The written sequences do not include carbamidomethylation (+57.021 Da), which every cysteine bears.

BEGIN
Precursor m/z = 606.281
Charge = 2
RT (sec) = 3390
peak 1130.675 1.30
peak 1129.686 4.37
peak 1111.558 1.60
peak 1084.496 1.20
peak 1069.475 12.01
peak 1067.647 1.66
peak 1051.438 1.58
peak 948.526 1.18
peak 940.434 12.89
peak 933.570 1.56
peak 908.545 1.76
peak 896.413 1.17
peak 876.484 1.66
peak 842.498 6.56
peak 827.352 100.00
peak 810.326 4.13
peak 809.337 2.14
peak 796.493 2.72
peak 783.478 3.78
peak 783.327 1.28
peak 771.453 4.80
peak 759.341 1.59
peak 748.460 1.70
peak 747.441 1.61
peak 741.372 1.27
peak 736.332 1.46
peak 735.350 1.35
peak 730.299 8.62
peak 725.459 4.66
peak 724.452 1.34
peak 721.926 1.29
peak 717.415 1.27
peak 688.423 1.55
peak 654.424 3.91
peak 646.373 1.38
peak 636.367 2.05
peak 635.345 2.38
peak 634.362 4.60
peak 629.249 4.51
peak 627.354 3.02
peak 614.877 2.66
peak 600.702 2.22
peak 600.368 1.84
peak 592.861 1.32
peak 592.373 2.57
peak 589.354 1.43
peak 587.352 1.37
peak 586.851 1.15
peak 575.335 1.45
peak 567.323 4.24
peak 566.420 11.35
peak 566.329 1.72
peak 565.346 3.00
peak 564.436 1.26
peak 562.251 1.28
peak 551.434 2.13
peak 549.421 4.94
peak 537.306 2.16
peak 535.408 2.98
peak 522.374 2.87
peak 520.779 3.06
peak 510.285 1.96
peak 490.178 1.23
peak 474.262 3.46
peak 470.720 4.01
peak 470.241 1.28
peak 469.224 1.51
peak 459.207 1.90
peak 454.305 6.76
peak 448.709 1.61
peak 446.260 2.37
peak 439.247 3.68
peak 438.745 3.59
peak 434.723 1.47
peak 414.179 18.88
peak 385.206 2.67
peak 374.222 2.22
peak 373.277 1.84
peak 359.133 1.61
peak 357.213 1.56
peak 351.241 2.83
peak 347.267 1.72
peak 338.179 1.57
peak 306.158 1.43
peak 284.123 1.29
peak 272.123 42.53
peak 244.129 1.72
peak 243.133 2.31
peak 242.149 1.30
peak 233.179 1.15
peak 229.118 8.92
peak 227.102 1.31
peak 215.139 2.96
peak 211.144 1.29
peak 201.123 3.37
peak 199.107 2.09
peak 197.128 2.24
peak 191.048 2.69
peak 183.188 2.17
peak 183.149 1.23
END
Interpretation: (carb)-VELPTCMYR
How sure: 0.99
Runners-up: none found
Modified residues: carbamylation on the N-terminus; Elemental formula: C51H82N14O16S2; Bonds covered: 7 of 8; From protein: Aminoacyl tRNA synthase complex-interacting multifunctional protein 2 (AIMP2, Q13155); Position in protein: 18-26
Peak labels: 183.149: int. LP-CO, 199.107: int. PT, 211.144: int. LP, 215.139: int. EL-CO, 243.133: int. EL, 244.129: a2, 272.123: b2, 338.179: y2, 357.213: a3, 385.206: b3, 414.179: y6^2+, 469.224: y3, 470.720: y7^2+, 490.178: int. PTCM, 629.249: y4, 730.299: y5, 809.337: y6-H2O, 810.326: y6-NH3, 827.352: y6, 940.434: y7, 1069.475: y8

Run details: Sampled organism(s): Homo sapiens. Enzyme: trypsin. The peptide ions were fragmented by HCD.